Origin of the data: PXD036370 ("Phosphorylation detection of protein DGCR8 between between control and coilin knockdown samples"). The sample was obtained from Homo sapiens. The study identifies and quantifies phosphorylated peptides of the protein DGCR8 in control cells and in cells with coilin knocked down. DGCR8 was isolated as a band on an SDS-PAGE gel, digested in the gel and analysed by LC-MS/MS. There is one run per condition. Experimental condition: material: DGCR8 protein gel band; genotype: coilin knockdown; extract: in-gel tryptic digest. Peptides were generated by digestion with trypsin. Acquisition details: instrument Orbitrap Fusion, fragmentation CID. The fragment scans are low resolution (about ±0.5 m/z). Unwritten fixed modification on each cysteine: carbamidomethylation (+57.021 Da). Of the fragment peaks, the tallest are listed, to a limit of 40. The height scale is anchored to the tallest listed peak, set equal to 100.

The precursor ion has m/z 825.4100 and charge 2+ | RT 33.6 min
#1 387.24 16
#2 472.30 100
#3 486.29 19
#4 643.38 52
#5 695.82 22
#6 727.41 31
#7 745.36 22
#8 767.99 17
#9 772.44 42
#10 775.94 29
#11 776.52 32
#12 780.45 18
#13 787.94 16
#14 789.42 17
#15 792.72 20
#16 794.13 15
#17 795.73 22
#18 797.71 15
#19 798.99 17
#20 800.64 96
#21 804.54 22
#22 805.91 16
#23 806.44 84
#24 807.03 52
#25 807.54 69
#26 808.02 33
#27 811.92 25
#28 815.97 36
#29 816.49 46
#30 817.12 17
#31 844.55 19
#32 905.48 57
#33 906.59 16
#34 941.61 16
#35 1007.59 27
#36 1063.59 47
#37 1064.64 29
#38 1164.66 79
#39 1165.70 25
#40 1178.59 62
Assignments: y4 472.30, y6 +GN 643.38, y7 +M(+31.99) 806.44, y8 +V 905.48, y10 +SA 1063.59, y11 +T 1164.66, y15^2+ 775.94, b4 387.24, b5 +V 486.29, b8 +TSA 745.36, b9 +V 844.55, b10 +M(+31.99) 1007.59, b12 +GN 1178.59, y7-NH3 789.42, b8-H2O 727.41, parent-H2O^2+ 816.49, y8 13C 906.59, y11 13C 1165.70
Putative peptide: VTADVTSAVM(+31.99)GNPVTR [very likely]
Monoisotopic mass: 1648.8090 Da; Mass error: -2.2 ppm; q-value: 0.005; Protein's organism: Homo sapiens; Precursor neutral mass: 1648.805 Da; Residues whose order the peaks leave open: T2-D4, S7-A8, G11-N12, P13-R16